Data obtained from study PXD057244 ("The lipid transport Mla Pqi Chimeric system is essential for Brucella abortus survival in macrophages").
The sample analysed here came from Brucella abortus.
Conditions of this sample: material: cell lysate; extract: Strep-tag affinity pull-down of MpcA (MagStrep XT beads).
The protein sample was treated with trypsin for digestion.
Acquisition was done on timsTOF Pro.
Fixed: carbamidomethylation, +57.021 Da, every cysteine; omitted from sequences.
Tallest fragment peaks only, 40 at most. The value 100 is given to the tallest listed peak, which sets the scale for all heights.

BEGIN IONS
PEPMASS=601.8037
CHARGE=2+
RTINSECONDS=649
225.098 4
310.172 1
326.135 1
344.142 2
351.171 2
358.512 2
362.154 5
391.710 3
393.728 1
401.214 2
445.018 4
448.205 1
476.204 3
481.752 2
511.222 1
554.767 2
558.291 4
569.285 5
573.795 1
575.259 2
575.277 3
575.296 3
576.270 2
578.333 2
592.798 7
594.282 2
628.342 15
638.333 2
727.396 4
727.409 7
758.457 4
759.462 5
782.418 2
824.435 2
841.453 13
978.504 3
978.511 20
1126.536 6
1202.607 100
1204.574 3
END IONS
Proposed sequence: SHHNVGGLPER (99%)
Modified residues: none; Monoisotopic mass: 1201.5952 Da; Intensity explained: 72%; Cleavages seen: 6 of 10; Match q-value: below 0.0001; From protein: GMP synthase [glutamine-hydrolyzing] (guaA, Q577H0); Organism: Brucella abortus; Neutral mass: 1201.593 Da
Fragment matches: 225.098 [b2], 362.154 [b3], 401.214 [y3], 448.205 [a4], 476.204 [b4], 558.291 [y10(2+)], 592.798 [prec-H2O(2+)], 628.342 [y6], 727.409 [y7], 841.453 [y8], 978.511 [y9], 1202.607 [prec]